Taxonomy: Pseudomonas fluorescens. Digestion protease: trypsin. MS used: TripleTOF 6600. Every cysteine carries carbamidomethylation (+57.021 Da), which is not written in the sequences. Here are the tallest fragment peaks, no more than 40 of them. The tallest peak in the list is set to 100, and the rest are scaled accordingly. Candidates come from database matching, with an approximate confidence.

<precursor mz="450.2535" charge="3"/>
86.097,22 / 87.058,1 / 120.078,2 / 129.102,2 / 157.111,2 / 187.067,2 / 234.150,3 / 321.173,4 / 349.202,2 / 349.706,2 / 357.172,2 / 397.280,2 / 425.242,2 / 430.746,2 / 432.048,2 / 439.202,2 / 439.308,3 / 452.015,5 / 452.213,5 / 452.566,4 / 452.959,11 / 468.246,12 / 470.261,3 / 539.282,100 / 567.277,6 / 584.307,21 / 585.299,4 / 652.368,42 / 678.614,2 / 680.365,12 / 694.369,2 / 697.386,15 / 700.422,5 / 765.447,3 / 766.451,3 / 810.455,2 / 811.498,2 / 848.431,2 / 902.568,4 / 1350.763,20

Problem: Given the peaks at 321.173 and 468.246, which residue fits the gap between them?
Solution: The gap amounts to 147.073; the matching residue is phenylalanine (F) at residue mass 147.068.

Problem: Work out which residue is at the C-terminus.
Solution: K = lysine.

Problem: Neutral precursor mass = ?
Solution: 1347.739 Da, the result of (m/z minus 1.00728) times 3.

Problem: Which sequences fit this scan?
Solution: VGEALNLLAFSSK, high, 99%

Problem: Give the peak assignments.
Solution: 86.097 -> Imm-L/I; 120.078 -> Imm-F; 129.102 -> a2; 321.173 -> y3; 357.172 -> b4; 468.246 -> y4; 470.261 -> b5; 539.282 -> y5; 567.277 -> b6-NH3; 584.307 -> b6; 652.368 -> y6; 680.365 -> b7-NH3; 697.386 -> b7; 765.447 -> y7

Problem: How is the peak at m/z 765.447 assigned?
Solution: m/z 765.447 is due to y7, that is, the last 7 residues (LLAFSSK), charge 1+.

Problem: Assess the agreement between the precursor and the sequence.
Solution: Referenced to the computed m/z of 450.2539, the error is -0.8 ppm.

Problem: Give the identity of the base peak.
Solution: The signal at m/z 539.282 is annotated y5: the last 5 residues (AFSSK), charge 1+.

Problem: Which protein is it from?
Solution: Large ribosomal subunit protein uL22 (rplV, Q3K5Z3), residues 29 to 41.